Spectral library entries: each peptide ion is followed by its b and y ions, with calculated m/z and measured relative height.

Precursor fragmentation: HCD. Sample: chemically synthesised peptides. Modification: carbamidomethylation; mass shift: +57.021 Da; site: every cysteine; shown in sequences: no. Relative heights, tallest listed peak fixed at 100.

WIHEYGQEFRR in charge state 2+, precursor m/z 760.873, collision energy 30
175.119 64 y1
437.230 33 b3
566.272 30 b4
611.292 100 y9 2+
667.834 12 y10 2+
955.474 35 y7
1346.628 12 b10

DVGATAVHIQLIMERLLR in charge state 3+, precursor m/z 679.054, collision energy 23
175.119 2 y1
215.103 17 b2
272.124 18 b3
343.161 10 b4
444.209 5 b5
515.246 4 b6
614.314 1 b7
642.895 2 y10 2+
711.424 15 y11 2+
760.958 16 y12 2+
796.477 25 y13 2+
847.001 39 y14 2+
882.519 8 y15 2+
911.030 100 y16 2+

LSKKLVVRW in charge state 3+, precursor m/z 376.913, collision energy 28
201.123 4 b2
205.097 2 y1
229.160 1 b4 2+
230.637 1 y3 2+
280.171 2 y4 2+
285.702 2 b5 2+
329.218 1 b3
335.237 2 b6 2+
336.713 1 y5 2+
361.198 6 y2
400.761 13 y6 2+
457.313 11 b4
460.267 34 y3
462.821 1 b8 2+
464.808 16 y7 2+
508.324 100 y8 2+
559.335 34 y4
570.397 2 b5
669.466 1 b6
672.419 36 y5
800.514 31 y6

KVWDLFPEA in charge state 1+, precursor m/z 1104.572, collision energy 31
316.150 34 y3
414.250 13 b3
463.219 11 y4
529.277 33 b4
642.361 35 b5
789.429 100 b6
1015.525 9 b8

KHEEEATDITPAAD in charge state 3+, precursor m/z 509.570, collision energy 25
134.045 74 y1
205.082 58 y2
266.161 1 b2
276.119 3 y3
327.148 1 b5 2+
362.667 2 b6 2+
373.172 33 y4
395.204 1 b3
413.190 3 b7 2+
470.704 17 b8 2+
474.219 2 y5
524.246 1 b4
527.246 23 b9 2+
577.770 100 b10 2+
626.296 28 b11 2+
661.815 90 b12 2+
697.333 37 b13 2+
724.326 2 b6
825.374 2 b7
940.401 9 b8
1053.485 11 b9
1154.532 19 b10

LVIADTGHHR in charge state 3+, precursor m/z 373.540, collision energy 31
175.119 72 y1
213.160 36 b2
225.122 18 y3 2+
253.633 11 y4 2+
304.157 57 y5 2+
312.178 46 y2
361.670 28 y6 2+
397.189 55 y7 2+
449.237 20 y3
453.731 17 y8 2+
506.258 42 y4
607.306 94 y5
722.333 82 y6
793.370 100 y7
906.454 5 y8

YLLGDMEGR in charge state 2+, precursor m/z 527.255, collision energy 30
175.119 2 y1
232.140 5 y2
277.155 36 b2
361.183 2 y3
389.182 4 y7 2+
390.239 1 b3
492.223 12 y4
607.250 8 y5
664.272 55 y6
777.356 100 y7
890.440 8 y8